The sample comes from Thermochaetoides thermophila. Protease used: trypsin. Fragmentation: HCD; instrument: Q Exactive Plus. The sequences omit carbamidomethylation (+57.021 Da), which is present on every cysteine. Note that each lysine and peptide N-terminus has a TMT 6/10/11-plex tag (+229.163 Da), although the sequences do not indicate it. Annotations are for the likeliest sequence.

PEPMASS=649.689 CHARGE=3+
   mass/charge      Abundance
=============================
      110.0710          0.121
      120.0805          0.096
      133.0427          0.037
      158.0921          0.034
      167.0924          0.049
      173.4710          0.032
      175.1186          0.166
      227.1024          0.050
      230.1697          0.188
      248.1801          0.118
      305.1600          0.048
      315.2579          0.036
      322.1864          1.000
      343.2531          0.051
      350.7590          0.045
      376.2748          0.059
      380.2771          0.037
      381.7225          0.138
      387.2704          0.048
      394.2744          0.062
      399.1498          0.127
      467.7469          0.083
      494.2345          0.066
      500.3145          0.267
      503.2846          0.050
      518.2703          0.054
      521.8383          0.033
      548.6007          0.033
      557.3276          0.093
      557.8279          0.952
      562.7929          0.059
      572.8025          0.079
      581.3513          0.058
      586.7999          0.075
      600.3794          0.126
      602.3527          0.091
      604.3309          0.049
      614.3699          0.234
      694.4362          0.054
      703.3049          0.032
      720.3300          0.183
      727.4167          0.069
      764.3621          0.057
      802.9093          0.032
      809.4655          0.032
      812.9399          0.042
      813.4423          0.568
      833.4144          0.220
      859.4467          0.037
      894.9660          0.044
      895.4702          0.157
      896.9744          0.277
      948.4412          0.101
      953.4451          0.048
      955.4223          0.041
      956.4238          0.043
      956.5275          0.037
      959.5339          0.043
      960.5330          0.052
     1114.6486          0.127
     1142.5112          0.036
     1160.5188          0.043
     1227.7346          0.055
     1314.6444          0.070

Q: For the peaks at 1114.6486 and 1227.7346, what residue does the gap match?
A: Gap: 113.0860 | Match: leucine or isoleucine (L/I) | Residue mass: 113.0841

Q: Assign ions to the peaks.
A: y1 +R = 175.1186; y2 +F = 322.1864; y4 +GD = 494.2345; y6 +PE = 720.3300; y7 +I = 833.4144; y8 +D = 948.4412; y10 +PD = 1160.5188; y12(2+) +KS = 802.9093; b1 +L = 343.2531; b2(2+) +K = 350.7590; b3(2+) +S = 394.2744; b5(2+) +PD = 500.3145; b6 +D = 1114.6486; b6(2+) = 557.8279; b7 +I = 1227.7346; b7(2+) = 614.3699; b9(2+) +PE = 727.4167; b11(2+) +GD = 813.4423; y1-NH3 = 158.0921; y2-NH3 = 305.1600; y6-NH3 = 703.3049; y10-H2O = 1142.5112; a1 = 315.2579; PE internal = 227.1024; PEGD internal = 399.1498; imm F = 120.0805; cleaved tag = 230.1697

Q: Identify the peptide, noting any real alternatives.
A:
- LKSPDDIPEGDFR (99%)